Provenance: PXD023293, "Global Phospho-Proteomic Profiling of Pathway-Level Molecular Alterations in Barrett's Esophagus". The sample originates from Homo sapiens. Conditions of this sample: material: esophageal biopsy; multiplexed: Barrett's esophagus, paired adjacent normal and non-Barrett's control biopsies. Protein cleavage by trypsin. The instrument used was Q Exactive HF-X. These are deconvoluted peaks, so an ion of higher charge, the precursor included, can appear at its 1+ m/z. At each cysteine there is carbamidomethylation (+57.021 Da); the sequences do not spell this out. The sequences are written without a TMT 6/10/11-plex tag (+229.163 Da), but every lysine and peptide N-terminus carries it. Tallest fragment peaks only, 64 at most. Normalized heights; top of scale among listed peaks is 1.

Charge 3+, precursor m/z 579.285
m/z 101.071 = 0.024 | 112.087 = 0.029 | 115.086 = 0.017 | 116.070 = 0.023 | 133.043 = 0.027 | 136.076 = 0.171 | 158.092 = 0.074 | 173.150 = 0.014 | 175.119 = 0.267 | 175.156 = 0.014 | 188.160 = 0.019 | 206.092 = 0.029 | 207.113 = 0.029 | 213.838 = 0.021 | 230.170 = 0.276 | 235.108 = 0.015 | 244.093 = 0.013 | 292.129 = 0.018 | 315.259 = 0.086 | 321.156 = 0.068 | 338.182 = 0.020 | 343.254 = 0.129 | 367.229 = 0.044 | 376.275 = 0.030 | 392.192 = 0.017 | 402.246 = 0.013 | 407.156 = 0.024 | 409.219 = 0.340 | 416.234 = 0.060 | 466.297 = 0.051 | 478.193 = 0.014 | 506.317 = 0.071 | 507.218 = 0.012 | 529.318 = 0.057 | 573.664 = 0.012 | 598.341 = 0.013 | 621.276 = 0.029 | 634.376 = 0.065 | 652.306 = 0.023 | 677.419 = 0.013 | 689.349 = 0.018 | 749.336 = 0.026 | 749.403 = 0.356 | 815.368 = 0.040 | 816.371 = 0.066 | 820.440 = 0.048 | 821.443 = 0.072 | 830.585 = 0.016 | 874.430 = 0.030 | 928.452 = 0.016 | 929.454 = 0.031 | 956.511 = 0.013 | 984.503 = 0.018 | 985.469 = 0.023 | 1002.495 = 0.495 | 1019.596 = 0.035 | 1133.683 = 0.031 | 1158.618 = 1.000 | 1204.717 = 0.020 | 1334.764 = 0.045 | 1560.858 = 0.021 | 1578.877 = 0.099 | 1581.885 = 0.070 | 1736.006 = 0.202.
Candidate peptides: {"DAICGQLQCQTGR": 0.90}
Modifications: only the fixed ones
Elemental formula: C66[13C]4H119N22[15N]O24S2
Theoretical neutral mass: 1734.8344 Da
Explained intensity: 18%
Bond coverage: 7 of 12
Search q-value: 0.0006
Source protein: Disintegrin and metalloproteinase domain-containing protein 15 (ADAM15, Q13444)
Protein positions: 575-587
Taxon: Homo sapiens
Peak assignments:
175.119 y1+
621.276 y5+
749.336 y6+
416.234 b2+
529.318 b3+
689.349 b4+
874.430 b6+
158.092 y1-NH3+
101.071 Imm-Q
112.087 Imm-R-NH3
133.043 Imm-C(cam)
230.170 tag ion